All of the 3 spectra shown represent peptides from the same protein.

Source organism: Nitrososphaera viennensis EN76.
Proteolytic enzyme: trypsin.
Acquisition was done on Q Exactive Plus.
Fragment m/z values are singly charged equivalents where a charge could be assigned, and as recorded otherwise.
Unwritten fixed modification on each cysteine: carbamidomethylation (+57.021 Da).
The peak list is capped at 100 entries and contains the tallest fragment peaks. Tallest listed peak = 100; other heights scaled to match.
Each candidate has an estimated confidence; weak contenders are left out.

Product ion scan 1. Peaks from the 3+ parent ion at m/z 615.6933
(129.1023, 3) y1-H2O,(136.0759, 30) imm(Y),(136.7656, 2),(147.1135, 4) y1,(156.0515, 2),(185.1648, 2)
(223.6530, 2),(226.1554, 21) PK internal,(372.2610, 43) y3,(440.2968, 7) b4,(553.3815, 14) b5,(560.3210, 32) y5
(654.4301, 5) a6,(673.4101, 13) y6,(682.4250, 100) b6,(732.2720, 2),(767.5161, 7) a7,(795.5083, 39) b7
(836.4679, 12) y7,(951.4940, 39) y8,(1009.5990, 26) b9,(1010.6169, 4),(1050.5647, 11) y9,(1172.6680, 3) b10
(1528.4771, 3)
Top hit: RLGILEIVDYIGMPKK [0.99]

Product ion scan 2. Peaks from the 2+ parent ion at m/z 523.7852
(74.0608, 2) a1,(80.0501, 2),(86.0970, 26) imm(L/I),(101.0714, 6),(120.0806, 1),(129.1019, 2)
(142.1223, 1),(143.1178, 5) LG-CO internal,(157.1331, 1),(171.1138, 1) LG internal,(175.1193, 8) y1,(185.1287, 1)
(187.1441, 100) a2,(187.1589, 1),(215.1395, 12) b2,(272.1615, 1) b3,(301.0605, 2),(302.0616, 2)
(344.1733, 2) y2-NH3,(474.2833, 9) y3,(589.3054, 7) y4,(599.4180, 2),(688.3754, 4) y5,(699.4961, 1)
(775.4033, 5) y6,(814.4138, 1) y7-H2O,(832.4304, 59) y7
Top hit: TLGSVDIWR [0.99]

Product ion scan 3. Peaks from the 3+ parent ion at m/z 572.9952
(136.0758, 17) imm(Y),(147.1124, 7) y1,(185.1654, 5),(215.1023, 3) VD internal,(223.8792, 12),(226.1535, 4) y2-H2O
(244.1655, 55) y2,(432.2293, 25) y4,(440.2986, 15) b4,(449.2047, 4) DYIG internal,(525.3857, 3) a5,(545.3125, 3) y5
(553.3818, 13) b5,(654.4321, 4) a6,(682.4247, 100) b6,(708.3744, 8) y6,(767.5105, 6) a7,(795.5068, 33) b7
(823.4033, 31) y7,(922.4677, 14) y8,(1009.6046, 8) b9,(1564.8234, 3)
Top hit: RLGILEIVDYIGMPK [0.99]

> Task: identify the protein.
Uncharacterized protein (NVIE_017240, A0A060HKI6).

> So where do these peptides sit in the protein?
TLGSVDIWR (26-34), RLGILEIVDYIGMPK (47-61), RLGILEIVDYIGMPKK (47-62).

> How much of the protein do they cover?
19% (25 of 135 residues).